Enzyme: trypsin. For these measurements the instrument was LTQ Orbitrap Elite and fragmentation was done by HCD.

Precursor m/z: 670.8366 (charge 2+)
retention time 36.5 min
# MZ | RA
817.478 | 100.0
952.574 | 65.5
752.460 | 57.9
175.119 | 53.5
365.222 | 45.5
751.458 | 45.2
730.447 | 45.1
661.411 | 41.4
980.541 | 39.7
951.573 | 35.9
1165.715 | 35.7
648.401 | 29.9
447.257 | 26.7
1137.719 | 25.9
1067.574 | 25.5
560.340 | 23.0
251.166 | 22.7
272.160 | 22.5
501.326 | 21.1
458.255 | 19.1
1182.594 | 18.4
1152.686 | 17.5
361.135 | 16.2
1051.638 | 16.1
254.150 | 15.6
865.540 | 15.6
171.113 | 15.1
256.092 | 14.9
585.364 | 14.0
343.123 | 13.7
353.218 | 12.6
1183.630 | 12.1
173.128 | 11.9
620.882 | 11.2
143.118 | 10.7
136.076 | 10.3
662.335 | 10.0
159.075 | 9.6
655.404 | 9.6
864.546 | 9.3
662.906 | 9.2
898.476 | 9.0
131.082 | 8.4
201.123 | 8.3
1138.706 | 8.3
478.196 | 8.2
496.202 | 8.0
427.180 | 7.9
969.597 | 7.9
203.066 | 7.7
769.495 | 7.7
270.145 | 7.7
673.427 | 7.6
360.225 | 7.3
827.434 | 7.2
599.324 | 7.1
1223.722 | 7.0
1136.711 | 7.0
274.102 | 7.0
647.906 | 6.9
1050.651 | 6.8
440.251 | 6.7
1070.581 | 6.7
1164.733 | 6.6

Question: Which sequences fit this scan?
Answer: ASDSYSGLLSNVK - 99%

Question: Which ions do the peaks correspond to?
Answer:
* 131.08 = a2
* 136.08 = Y immonium
* 159.08 = b2
* 256.09 = b3-H2O
* 274.10 = b3
* 343.12 = b4-H2O
* 360.23 = y3
* 361.14 = b4
* 447.26 = y4
* 560.34 = y5
* 673.43 = y6
* 730.45 = y7
* 817.48 = y8
* 980.54 = y9
* 1067.57 = y10
* 1182.59 = y11

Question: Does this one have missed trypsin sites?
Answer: Missed cleavages: none.

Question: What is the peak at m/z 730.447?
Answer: For m/z 730.447, the assignment is y7: the last 7 residues (GLLSNVK), charge 1+.

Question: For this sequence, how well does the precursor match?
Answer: The error is -2.5 ppm relative to the theoretical m/z of 670.8383.

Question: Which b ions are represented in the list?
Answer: b2, b3 and b4.